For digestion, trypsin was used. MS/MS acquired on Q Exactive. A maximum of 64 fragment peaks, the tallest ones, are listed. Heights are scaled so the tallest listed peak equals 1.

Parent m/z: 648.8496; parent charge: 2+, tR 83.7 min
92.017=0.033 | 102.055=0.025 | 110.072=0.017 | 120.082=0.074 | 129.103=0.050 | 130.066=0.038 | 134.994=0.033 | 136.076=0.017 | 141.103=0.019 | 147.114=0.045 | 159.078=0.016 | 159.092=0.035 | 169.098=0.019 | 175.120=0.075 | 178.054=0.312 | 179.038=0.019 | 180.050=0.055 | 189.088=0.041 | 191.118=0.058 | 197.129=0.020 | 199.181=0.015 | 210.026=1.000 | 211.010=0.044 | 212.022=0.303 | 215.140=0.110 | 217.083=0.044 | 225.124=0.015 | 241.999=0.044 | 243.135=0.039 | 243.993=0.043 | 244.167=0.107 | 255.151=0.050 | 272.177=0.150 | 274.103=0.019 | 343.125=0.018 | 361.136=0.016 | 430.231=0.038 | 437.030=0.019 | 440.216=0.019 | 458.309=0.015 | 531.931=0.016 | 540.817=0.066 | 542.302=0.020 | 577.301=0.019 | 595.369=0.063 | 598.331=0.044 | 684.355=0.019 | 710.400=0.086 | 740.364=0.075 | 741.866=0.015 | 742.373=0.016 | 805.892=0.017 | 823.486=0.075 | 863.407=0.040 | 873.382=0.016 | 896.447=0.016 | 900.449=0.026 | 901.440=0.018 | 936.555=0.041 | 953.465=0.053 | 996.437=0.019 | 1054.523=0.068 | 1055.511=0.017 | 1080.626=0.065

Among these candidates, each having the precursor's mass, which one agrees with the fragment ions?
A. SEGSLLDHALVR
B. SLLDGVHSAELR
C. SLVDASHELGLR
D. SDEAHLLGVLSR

Option: A; peptide: SEGSLLDHALVR. Looking at matched b and y ions, we get 11 for A, 1 for B, 2 for C and 1 for D.

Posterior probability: 99%
Assignments: y1 = 175.12 | y4 = 458.31 | y5 = 595.37 | y6 = 710.40 | y7 = 823.49 | y8 = 936.56 | y10 = 1080.63 | y10(2+) = 540.82 | b2 = 217.08 | b3 = 274.10 | b4 = 361.14 | b4-H2O = 343.13 | a2 = 189.09 | imm E = 102.06 | imm H = 110.07